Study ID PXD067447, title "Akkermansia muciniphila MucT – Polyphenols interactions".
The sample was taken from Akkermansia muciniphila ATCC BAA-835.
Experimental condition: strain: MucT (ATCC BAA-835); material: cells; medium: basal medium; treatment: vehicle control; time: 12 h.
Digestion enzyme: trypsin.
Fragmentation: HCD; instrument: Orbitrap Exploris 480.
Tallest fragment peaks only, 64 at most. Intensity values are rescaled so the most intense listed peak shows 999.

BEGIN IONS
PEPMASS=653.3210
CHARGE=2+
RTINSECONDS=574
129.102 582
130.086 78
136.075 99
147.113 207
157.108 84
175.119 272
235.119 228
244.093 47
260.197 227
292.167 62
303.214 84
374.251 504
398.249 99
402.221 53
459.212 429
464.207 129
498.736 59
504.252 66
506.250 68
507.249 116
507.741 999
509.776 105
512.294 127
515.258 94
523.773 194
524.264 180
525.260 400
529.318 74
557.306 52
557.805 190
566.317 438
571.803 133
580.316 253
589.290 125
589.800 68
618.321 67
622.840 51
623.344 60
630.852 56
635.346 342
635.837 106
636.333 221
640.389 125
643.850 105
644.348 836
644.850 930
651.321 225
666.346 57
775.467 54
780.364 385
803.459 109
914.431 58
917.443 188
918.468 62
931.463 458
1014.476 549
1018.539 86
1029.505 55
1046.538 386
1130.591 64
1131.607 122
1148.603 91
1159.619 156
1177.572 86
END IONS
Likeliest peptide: KYPHEFSGGQR (high)
PTMs: none | Chemical formula: C58H84N18O17 | Theoretical neutral mass: 1304.6262 Da | Error: +1.0 ppm | Share of listed intensity explained: 25% | Cleavages seen: 6 of 10 | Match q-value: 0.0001 | Protein's organism: Akkermansia muciniphila | Neutral mass: 1304.627 Da | Residues the ladder does not order: K1-Y2, S7-Q10
Interpreted peaks:
- 136.075: Imm-Y
- 157.108: y1-H2O
- 175.119: y1
- 292.167: b2
- 459.212: y8(2+)
- 498.736: y9-H2O(2+)
- 504.252: y5
- 507.741: y9(2+)
- 651.321: y6
- 780.364: y7
- 1014.476: y9
Another precursor seems to contribute: RLQNKYNELK/2 at m/z 653.37, with y1 147.113, y2 260.197, b3 398.249, b4 512.294, b5 640.389, y5 666.346, b8 1046.538, b9 1159.619